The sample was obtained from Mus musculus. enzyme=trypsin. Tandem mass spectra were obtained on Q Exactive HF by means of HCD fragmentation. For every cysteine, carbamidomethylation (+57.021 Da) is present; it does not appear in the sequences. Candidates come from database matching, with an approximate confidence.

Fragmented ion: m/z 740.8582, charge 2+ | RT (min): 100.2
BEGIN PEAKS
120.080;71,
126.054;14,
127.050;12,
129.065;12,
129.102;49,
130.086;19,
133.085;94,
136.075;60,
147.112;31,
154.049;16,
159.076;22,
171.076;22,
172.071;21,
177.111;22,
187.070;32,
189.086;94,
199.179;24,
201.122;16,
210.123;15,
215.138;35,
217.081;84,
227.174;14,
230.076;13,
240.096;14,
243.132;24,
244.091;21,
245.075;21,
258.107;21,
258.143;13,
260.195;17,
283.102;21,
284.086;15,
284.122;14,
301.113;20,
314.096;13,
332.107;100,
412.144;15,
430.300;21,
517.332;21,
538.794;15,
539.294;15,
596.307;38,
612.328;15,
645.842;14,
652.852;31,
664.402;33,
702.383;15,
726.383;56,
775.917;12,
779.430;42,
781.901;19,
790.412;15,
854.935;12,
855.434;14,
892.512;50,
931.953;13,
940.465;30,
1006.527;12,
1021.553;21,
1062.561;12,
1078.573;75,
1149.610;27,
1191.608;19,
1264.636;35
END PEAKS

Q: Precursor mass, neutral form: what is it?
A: Multiplying (m/z − 1.00728) by 2 gives a neutral mass of 1479.702 Da.

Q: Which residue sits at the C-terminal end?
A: Lysine (K).

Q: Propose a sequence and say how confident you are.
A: SEDAGELDFSGLLK, 0.99

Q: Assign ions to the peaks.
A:
120.080 → Imm-F
129.065 → internal AG
129.102 → y1-H2O
130.086 → y1-NH3
147.112 → y1
159.076 → internal DA-CO
187.070 → internal DA
189.086 → a2
199.179 → internal LL-CO
215.138 → internal EL-CO
217.081 → b2
227.174 → internal LL
240.096 → internal AGE-H2O
243.132 → internal EL
244.091 → internal DAG
245.075 → internal ED
258.107 → internal AGE
258.143 → internal SGL
260.195 → y2
314.096 → b3-H2O
332.107 → b3
430.300 → y4
517.332 → y5
664.402 → y6
779.430 → y7
892.512 → y8
1021.553 → y9
1078.573 → y10
1149.610 → y11
1264.636 → y12

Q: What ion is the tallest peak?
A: The peak at m/z 332.107 belongs to b3, i.e. the first 3 residues (SED), charge 1+.

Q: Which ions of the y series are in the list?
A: y1, y2, y4, y5, y6, y7, y8, y9, y10, y11 and y12.

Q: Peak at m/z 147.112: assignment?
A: The peak at m/z 147.112 belongs to y1, i.e. the last residue (K), charge 1+.